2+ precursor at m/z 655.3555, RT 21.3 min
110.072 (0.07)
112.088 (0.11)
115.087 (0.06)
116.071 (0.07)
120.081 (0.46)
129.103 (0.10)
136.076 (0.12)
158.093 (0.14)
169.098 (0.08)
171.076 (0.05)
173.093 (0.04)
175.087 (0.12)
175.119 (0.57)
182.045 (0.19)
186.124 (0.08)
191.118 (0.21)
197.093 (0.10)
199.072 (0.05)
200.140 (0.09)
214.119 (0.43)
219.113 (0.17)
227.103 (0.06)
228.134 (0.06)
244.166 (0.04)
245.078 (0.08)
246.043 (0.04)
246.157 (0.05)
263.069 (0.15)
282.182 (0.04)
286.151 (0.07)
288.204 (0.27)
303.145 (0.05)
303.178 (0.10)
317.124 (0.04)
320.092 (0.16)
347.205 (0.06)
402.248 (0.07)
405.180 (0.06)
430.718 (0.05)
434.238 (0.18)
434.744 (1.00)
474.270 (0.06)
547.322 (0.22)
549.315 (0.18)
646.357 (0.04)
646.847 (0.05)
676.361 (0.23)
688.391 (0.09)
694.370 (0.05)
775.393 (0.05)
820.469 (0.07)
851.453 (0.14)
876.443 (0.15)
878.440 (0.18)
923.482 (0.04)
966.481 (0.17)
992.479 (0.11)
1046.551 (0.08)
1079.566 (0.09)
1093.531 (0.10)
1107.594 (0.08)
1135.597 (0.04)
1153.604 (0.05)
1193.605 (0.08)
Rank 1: VNLDYRFVGAR
Estimated confidence: firm
Other contenders: none
Elemental formula: C59H92N18O16 | Explained intensity: 54% | Cleavages seen: 7 of 10 | Taxon: Nitrospira moscoviensis | Measured neutral mass: 1308.696 Da | Order not shown by the fragments: V1-N2, L3-D4, Y5-R6
Explained peaks: 175.12 (y1); 246.16 (y2); 303.18 (y3); 402.25 (y4); 549.32 (y5); 434.74 (y7++); 214.12 (b2); 1135.60 (b10); 158.09 (y1-NH3); 286.15 (y3-NH3); 688.39 (y6-NH3); 851.45 (y7-NH3); 966.48 (y8-NH3); 1079.57 (y9-NH3); 1193.61 (y10-NH3); 197.09 (b2-NH3); 1046.55 (b9-H2O); 186.12 (a2); 1107.59 (a10); 646.36 (precursor-H2O++); 646.85 (precursor-NH3++); 200.14 (NL-CO internal); 228.13 (NL internal); 112.09 (R-NH3 immonium); 120.08 (F immonium); 136.08 (Y immonium)
Further peaks fit a co-eluting peptide: DM(ox)GITVSDADLR, charge 2, m/z 654.81; its peaks: 263.07 (b2); 288.20 (y2); 320.09 (b3); 474.27 (y4); 775.39 (y7); 876.44 (y8)

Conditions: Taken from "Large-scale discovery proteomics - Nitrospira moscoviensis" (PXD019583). This sample is of Nitrospira moscoviensis origin. Proteins were proteolysed with trypsin. Spectra were acquired on Q Exactive.